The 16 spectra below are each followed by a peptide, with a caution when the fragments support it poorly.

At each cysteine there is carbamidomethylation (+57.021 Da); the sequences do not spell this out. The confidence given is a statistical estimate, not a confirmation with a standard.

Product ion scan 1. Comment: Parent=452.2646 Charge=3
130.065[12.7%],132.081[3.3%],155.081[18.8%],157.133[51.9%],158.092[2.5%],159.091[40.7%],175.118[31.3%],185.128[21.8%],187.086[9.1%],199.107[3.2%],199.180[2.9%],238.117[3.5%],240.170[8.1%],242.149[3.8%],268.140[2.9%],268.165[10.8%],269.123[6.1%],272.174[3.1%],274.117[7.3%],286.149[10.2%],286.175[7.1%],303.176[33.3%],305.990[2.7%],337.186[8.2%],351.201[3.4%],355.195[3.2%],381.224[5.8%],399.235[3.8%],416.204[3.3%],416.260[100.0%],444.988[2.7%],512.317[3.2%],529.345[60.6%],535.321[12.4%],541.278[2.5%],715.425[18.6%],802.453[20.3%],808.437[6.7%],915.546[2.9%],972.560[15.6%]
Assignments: 155.081 internal PG, 157.133 a2, 158.092 y1-NH3, 159.091 imm. W, 175.118 y1, 185.128 b2, 199.107 internal TP, 242.149 internal LQ, 268.165 b3-H2O, 274.117 internal SW, 286.149 y2-NH3, 286.175 b3, 303.176 y2, 355.195 internal PGLS, 399.235 y3-NH3, 416.260 y3, 512.317 y4-NH3, 529.345 y4, 541.278 internal PGLSW, 715.425 y5, 802.453 y6, 808.437 b8-H2O, 915.546 y7, 972.560 y8
Candidate sequences:
1. ALTPGLSWLLQR - firm

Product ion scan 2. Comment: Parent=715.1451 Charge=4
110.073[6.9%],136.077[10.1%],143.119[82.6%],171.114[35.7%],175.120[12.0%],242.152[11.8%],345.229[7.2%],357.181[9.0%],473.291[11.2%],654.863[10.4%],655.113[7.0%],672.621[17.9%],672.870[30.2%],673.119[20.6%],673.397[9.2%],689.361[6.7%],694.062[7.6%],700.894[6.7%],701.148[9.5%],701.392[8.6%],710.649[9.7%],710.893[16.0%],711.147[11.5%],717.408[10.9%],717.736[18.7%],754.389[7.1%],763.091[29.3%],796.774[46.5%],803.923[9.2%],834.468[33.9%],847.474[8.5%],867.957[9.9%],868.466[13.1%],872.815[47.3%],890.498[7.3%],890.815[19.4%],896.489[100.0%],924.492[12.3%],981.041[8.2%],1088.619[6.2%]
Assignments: 110.073 imm. H, 143.119 a2, 171.114 b2, 175.120 y1, 242.152 b3, 345.229 y3, 357.181 b4, 473.291 y4, 654.863 y24++++, 655.113 y24++++ isotope, 672.621 y25++++, 672.870 y25++++ isotope, 673.119 y25++++ 2nd isotope, 673.397 y6, 700.894 y26++++, 701.148 y26++++ isotope, 701.392 y26++++ 2nd isotope, 710.649 precursor-H2O++++, 710.893 precursor-NH3++++, 711.147 precursor-NH3++++ isotope, 717.408 y20+++, 717.736 y20+++ isotope, 763.091 y21+++, 796.774 y22+++, 834.468 y23+++, 847.474 y8, 872.815 y24+++, 896.489 y25+++, 1088.619 y11
Candidate sequences:
1. GLAN[+0.9840]LTHAHLERGRIEAVASSSLQGLR - good

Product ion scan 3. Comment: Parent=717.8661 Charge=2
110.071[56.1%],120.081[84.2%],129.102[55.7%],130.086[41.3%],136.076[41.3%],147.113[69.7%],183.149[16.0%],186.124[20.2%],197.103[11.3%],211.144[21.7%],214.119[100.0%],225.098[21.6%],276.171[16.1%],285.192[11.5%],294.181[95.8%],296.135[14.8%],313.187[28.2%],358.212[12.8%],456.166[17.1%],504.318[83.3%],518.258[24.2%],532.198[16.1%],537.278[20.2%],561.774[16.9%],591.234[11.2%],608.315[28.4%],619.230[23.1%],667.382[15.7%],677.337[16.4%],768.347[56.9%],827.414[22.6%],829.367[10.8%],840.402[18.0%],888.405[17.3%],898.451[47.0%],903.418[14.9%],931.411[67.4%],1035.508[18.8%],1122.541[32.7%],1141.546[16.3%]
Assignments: 110.071 imm. H, 120.081 imm. F, 129.102 y1-H2O, 130.086 y1-NH3, 136.076 imm. Y, 147.113 y1, 183.149 internal PL-CO, 186.124 a2, 197.103 internal SH-CO, 211.144 internal PL, 214.119 b2, 225.098 internal SH, 276.171 y2-H2O, 285.192 a3, 294.181 y2, 296.135 internal SHA, 313.187 b3, 358.212 internal PLF, 456.166 internal SHAC, 504.318 y4, 518.258 y8++, 532.198 internal HACY, 537.278 b5, 561.774 y9++, 608.315 b6, 667.382 y5, 768.347 b7, 827.414 y6, 898.451 y7, 903.418 a8, 931.411 b8, 1035.508 y8, 1122.541 y9, 1141.546 b10
Candidate sequences:
1. [+43.0058]-GLVSHACYPLFK - firm

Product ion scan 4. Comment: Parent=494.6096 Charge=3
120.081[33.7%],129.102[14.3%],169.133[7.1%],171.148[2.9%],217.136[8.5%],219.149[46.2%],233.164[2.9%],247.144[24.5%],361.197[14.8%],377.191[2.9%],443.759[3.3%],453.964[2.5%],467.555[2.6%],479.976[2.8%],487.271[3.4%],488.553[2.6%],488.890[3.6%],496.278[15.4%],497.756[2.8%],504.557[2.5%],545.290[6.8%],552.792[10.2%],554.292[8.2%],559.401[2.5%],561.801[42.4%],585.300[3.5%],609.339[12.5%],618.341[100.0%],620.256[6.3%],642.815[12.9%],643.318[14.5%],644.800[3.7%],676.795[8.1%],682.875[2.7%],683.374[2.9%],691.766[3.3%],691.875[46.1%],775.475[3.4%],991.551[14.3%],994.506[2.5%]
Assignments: 120.081 imm. F, 129.102 y1-H2O, 219.149 a2, 247.144 b2, 443.759 y7-H2O++, 487.271 y8-H2O++, 496.278 y8++, 552.792 y9-H2O++, 559.401 y4, 561.801 y9++, 609.339 y10-H2O++, 618.341 y10++, 682.875 y11-H2O++, 683.374 y11-H2O++ isotope, 691.875 y11++, 775.475 y6, 991.551 y8
Candidate sequences:
1. VFLMSESEKRKK - firm

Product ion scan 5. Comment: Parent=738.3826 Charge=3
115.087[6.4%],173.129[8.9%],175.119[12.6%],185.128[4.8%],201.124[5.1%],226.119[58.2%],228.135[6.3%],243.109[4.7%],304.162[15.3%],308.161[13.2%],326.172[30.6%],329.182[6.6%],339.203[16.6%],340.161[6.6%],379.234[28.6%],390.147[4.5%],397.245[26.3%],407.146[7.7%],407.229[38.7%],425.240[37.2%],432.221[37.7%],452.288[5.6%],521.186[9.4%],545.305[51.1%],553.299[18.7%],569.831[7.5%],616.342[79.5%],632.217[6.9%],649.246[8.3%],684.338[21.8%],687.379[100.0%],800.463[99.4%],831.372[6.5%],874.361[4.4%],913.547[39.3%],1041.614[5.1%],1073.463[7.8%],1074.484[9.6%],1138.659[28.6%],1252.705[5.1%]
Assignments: 173.129 internal TV-CO, 175.119 y1, 185.128 internal LA, 201.124 internal TV, 226.119 internal PQ, 228.135 internal VQ, 243.109 internal QN, 304.162 y2, 326.172 b3-H2O, 329.182 internal TVQ, 339.203 internal PQI, 340.161 internal QNP, 425.240 b4-H2O, 432.221 y3, 452.288 internal PQIL, 545.305 y4, 553.299 b5-H2O, 569.831 y10++, 616.342 y5, 684.338 b6-H2O, 687.379 y6, 800.463 y7, 913.547 y8, 1041.614 y9, 1138.659 y10, 1252.705 y11
Candidate sequences:
1. Q[+0.9840]LTVQMMQNPQILAALQER - fair
2. QLTVQ[+0.9840]MMQNPQILAALQER - speculative
3. QLTVQMMQ[+0.9840]NPQILAALQER - speculative

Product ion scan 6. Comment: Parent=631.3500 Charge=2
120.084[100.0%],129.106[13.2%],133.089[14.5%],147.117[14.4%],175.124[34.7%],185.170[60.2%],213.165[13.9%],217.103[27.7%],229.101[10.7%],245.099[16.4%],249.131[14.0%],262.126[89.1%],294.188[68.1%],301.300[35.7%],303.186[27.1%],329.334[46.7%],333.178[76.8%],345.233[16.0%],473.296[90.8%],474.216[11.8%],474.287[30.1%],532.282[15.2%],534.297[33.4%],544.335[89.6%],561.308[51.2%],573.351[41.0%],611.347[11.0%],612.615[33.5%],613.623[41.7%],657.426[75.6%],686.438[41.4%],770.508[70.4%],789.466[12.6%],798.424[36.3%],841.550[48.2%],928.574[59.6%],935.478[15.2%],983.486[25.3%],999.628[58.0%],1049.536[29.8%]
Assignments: 928.574 y10
Candidate sequences:
1. FN[+0.9840]ASALLAGLGAR - tentative
2. GIFRVHQFEK via the M+1 peak - speculative

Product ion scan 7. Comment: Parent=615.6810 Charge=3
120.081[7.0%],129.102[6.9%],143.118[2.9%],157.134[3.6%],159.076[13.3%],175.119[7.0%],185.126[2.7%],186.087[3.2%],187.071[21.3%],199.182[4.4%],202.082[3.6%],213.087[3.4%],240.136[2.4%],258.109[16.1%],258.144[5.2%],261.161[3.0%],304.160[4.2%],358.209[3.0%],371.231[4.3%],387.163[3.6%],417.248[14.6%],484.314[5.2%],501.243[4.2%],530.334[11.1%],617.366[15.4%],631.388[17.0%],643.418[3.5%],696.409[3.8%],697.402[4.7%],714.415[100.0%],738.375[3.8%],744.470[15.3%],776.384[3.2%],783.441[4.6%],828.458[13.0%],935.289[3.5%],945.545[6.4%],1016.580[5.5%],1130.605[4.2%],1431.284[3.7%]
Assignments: 120.081 imm. F, 175.119 y1, 186.087 internal NA, 202.082 internal SN, 240.136 b2-H2O, 258.144 b2, 261.161 internal LF, 304.160 y2, 371.231 b3, 387.163 internal SNAN, 417.248 y3, 484.314 b4, 530.334 y4, 617.366 y5, 631.388 b5, 696.409 y6-H2O, 697.402 y6-NH3, 714.415 y6, 744.470 b6, 828.458 y7, 945.545 b8, 1016.580 b9, 1130.605 b10
Candidate sequences:
1. KELLFLSNANPSLLER via the M+1 peak - good

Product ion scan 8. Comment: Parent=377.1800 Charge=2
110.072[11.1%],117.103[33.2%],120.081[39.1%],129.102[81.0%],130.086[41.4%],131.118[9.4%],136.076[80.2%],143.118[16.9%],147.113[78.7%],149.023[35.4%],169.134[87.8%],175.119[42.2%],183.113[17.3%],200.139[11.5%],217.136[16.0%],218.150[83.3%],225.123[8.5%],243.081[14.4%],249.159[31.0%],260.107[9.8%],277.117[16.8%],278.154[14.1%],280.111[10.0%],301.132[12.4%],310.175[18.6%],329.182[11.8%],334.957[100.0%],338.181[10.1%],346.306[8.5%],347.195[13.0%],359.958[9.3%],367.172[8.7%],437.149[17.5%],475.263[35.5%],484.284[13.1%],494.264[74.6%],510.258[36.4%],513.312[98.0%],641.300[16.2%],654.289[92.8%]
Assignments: 120.081 imm. F, 129.102 y1-H2O, 130.086 y1-NH3, 147.113 y1, 200.139 y2-H2O, 218.150 y2, 260.107 b2, 329.182 y3-H2O, 347.195 y3, 437.149 internal CFE, 494.264 y4, 654.289 y5
Candidate sequences:
1. VCFEAK - good

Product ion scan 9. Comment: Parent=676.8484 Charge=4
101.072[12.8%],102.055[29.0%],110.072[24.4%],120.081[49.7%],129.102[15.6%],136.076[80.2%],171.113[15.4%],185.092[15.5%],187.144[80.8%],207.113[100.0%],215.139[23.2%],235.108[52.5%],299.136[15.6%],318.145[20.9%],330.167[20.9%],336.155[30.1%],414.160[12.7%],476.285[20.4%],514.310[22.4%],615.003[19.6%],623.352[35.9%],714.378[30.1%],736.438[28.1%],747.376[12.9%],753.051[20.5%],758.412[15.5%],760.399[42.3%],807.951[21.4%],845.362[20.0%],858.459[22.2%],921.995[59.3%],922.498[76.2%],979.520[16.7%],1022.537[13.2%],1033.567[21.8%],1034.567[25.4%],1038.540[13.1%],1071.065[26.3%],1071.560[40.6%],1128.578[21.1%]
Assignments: 110.072 imm. H, 120.081 imm. F, 129.102 y1-H2O, 136.076 imm. Y, 185.092 internal PS, 187.144 internal TI-CO, 207.113 a2, 215.139 internal TI, 235.108 b2, 299.136 internal PSN, 318.145 b3-H2O, 330.167 internal TID, 336.155 b3, 414.160 internal DPSN, 615.003 y15+++, 714.378 y18+++, 758.412 y12++, 807.951 y13++, 845.362 b8-NH3, 921.995 y15++, 922.498 y15++ isotope, 1022.537 y17++, 1038.540 y8, 1071.065 y18++, 1071.560 y18++ isotope, 1128.578 y19++
Candidate sequences:
1. AYTIDPSNPMVLNHLANHFFFKK - good

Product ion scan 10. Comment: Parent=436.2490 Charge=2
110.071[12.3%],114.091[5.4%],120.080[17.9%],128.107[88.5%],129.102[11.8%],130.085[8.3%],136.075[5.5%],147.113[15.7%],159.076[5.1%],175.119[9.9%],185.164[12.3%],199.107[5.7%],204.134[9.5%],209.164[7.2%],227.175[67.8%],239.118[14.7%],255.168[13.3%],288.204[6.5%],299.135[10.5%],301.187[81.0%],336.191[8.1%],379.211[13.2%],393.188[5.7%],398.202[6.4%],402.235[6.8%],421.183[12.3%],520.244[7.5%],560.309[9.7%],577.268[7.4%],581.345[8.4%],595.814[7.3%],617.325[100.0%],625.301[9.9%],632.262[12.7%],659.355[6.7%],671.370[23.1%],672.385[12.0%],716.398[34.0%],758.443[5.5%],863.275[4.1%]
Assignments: 128.107 a1, 129.102 y1-H2O, 130.085 y1-NH3, 147.113 y1, 159.076 internal GT, 199.107 internal TP, 204.134 y2, 227.175 a2, 255.168 b2, 301.187 y3, 402.235 y4, 560.309 y6, 617.325 y7, 716.398 y8
Candidate sequences:
1. [+42.0106]-LVGGTTPGK - firm

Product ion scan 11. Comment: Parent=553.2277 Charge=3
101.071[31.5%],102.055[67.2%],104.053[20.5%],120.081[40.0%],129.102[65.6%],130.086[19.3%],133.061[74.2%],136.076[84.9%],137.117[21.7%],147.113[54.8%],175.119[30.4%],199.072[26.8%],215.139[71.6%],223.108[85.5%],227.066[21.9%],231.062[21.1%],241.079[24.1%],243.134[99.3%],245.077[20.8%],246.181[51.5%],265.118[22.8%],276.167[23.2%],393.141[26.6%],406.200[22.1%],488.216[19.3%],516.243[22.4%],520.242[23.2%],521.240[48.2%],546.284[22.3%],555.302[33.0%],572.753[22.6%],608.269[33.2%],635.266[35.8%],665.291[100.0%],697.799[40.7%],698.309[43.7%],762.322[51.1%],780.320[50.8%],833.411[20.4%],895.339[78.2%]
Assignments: 101.071 imm. Q, 102.055 imm. E, 129.102 y1-H2O, 130.086 y1-NH3, 136.076 imm. Y, 147.113 y1, 215.139 a2, 231.062 internal N[+0.9840]D, 243.134 b2, 246.181 y2, 393.141 internal YND, 406.200 b3, 520.242 b4, 521.240 y4, 608.269 y5, 635.266 b5, 665.291 y6, 780.320 y7, 895.339 y8
Candidate sequences:
1. IEYNDQN[+0.9840]DGSCDVK - good

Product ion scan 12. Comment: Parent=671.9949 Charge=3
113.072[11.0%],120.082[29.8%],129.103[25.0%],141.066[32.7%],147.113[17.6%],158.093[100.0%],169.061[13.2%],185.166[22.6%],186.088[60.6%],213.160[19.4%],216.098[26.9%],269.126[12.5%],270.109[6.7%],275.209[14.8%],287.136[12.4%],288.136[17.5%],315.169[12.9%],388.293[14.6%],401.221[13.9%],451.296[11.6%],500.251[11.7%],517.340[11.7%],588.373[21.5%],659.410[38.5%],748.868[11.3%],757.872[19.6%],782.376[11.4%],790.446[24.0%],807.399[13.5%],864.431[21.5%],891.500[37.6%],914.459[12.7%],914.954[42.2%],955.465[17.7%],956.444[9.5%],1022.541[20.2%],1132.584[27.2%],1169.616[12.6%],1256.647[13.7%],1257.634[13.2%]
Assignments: 120.082 imm. F, 129.103 y1-H2O, 147.113 y1, 158.093 a2, 169.061 b2-NH3, 186.088 b2, 216.098 internal TN, 269.126 b3-H2O, 270.109 b3-NH3, 275.209 y2, 287.136 b3, 315.169 internal TNV, 388.293 y3, 500.251 b5, 517.340 y4, 588.373 y5, 659.410 y6, 748.868 y13-H2O++, 757.872 y13++, 790.446 y7, 807.399 y14++, 864.431 y15++, 891.500 y8, 914.954 y16++, 1022.541 y9, 1169.616 y10, 1256.647 y11
Candidate sequences:
1. NATNVEQ[+0.9840]SFMTMAAEIKK - firm

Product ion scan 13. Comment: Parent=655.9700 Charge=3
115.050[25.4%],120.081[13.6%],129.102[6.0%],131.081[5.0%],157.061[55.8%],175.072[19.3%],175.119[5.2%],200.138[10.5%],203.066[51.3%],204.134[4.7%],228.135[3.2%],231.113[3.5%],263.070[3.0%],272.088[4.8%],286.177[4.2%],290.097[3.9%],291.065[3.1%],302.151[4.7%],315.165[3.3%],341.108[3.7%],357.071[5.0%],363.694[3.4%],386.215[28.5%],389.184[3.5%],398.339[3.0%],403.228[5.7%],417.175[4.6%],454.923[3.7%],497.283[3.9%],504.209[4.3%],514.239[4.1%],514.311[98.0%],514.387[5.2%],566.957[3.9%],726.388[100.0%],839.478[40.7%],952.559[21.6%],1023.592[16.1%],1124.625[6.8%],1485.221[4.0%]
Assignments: 120.081 imm. F, 175.072 internal DS-CO, 175.119 y1, 203.066 internal DS, 286.177 internal TAI, 363.694 y6++, 386.215 y3, 497.283 y4-NH3, 514.311 y4, 726.388 y6, 839.478 y7, 952.559 y8, 1023.592 y9, 1124.625 y10
Candidate sequences:
1. [+43.0058]-SDSCSDFTAILPDKPNR - firm

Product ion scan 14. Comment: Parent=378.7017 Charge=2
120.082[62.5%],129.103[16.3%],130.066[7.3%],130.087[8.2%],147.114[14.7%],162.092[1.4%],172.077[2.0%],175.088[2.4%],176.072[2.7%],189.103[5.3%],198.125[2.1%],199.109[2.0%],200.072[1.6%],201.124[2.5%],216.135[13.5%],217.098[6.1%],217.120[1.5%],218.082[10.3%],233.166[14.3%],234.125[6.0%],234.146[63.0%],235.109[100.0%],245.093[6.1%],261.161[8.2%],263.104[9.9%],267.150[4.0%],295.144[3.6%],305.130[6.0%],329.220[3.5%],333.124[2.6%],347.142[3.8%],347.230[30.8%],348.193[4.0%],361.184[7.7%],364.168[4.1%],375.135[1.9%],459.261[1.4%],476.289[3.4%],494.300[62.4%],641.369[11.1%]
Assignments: 120.082 imm. F, 129.103 y1-H2O, 130.087 y1-NH3, 147.114 y1, 201.124 internal LS, 216.135 y2-H2O, 217.120 y2-NH3, 233.166 internal FL-CO, 234.146 y2, 235.109 a2, 245.093 b2-H2O, 261.161 internal FL, 263.104 b2, 267.150 internal FF-CO, 295.144 internal FF, 329.220 y3-H2O, 347.230 y3, 348.193 internal FLS, 476.289 y4-H2O, 494.300 y4, 641.369 y5
Candidate sequences:
1. N[+0.9840]FFLSK - good

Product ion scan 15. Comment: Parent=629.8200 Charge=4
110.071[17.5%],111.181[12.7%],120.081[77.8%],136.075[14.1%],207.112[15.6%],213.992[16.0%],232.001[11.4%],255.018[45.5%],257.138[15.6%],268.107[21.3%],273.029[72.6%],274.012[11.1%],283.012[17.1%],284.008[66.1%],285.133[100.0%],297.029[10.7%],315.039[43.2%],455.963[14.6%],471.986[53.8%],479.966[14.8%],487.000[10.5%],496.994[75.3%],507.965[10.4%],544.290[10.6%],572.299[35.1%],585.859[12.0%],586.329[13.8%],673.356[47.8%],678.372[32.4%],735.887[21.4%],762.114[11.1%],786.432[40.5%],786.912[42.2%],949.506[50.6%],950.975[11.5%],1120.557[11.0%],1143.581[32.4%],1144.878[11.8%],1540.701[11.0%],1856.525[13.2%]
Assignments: 110.071 imm. H, 120.081 imm. F, 136.075 imm. Y, 257.138 a2, 285.133 b2, 572.299 y10++, 586.329 y5, 673.356 y6, 678.372 y12++, 735.887 y13++, 786.432 y7, 949.506 y8, 1143.581 y10
Candidate sequences:
1. FHPSIQSFTDVIGHYISGERPK via the M+1 peak - tentative
2. FHPSIQ[+0.9840]SFTDVIGHYISGERPK - speculative

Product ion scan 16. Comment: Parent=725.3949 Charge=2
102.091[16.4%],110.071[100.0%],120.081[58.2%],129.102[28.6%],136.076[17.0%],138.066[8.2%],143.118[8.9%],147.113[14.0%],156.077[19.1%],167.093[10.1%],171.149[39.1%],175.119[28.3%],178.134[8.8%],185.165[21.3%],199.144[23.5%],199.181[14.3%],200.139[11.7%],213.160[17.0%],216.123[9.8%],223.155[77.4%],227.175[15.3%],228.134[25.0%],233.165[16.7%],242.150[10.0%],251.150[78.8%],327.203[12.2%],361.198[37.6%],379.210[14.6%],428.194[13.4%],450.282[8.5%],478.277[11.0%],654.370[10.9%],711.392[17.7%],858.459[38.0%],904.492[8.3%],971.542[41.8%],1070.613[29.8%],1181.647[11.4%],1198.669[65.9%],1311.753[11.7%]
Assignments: 110.071 imm. H, 120.081 imm. F, 175.119 y1, 185.165 internal VI-CO, 200.139 internal QV-CO, 213.160 internal VI, 223.155 a2, 228.134 internal QV, 242.150 internal LQ, 251.150 b2, 361.198 b3-H2O, 379.210 b3, 450.282 a4, 478.277 b4, 654.370 y6, 711.392 y7, 858.459 y8, 971.542 y9, 1070.613 y10, 1181.647 y11-NH3, 1198.669 y11, 1311.753 y12
Candidate sequences:
1. HLQVIFGHLAASR via the M+1 peak - good

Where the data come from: The material is from Homo sapiens. Proteolysis was carried out with trypsin. The peptide ions were fragmented by HCD.